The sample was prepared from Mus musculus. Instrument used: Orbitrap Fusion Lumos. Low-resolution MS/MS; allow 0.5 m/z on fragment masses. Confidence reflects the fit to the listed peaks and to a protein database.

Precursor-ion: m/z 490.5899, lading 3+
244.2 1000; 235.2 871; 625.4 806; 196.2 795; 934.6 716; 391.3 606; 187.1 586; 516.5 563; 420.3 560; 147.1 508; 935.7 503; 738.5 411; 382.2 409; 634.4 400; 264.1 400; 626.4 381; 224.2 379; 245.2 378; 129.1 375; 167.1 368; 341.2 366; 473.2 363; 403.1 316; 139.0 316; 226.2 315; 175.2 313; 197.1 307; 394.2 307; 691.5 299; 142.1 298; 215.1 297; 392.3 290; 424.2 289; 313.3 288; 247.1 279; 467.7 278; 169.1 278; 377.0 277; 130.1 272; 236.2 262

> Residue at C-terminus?
K = lysine.

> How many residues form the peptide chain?
Length: 13 residues.

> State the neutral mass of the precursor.
Neutral mass: 1468.748 Da; formula: (m/z − 1.00728) × 3.

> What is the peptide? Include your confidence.
LTGS[Phospho]PPVLPHFPK (confidence 95%) or LT[Phospho]GSPPVLPHFPK (confidence 5%)

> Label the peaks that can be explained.
mz,ion
147.1,y(1)
244.2,y(2)
391.3,y(3)
196.2,y(3)++
625.4,y(5)
313.3,y(5)++
738.5,y(6)
247.1,y(6)+++
934.6,y(8)
467.7,y(8)++
516.5,y(9)++
215.1,b(2)
226.2,y(2)-H2O
341.2,b(4)-H3PO4
634.4,b(7)-H3PO4
187.1,a(2)
626.4,y(5) M+1
935.7,y(8) M+1